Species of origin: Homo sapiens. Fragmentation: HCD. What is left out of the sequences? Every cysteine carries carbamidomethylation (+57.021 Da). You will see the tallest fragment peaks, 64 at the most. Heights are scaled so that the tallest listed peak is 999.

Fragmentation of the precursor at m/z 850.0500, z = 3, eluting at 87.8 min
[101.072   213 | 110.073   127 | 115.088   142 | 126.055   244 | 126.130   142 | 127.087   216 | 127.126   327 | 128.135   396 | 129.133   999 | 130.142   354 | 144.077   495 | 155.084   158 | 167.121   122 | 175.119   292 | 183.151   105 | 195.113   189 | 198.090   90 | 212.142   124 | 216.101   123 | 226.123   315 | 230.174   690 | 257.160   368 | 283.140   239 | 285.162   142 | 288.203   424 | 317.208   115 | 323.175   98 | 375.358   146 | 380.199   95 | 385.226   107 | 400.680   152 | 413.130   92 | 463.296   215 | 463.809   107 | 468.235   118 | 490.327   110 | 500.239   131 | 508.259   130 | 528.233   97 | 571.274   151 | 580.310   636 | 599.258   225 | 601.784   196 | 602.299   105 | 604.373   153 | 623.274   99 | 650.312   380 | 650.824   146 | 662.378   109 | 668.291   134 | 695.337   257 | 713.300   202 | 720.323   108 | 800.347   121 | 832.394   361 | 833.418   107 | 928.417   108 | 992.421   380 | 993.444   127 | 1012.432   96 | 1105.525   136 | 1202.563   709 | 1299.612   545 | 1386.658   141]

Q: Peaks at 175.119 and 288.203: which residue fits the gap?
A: The step is 113.084; leucine or isoleucine (L/I) has residue mass 113.084 and matches it.

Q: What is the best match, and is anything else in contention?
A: RGLM(ox)CANSQQSPPLCHDYELR, confident, 99%

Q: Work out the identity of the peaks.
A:
1202.563	y9
580.310	y4
1299.612	y10
288.203	y2
650.312	y10 2+
992.421	y7
832.394	y6
175.119	y1
695.337	y5
101.072	Q immonium
601.784	y9 2+
1386.658	y11
110.073	H immonium

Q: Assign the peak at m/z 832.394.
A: The signal at m/z 832.394 corresponds to y6, namely the last 6 residues (HDYELR), charge 1+.

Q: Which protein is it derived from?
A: Mucin-5B (MUC5B, Q9HC84), residues 1403 to 1423.

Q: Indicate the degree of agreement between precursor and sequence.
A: The computed m/z is 850.0545; the error is therefore -5.3 ppm.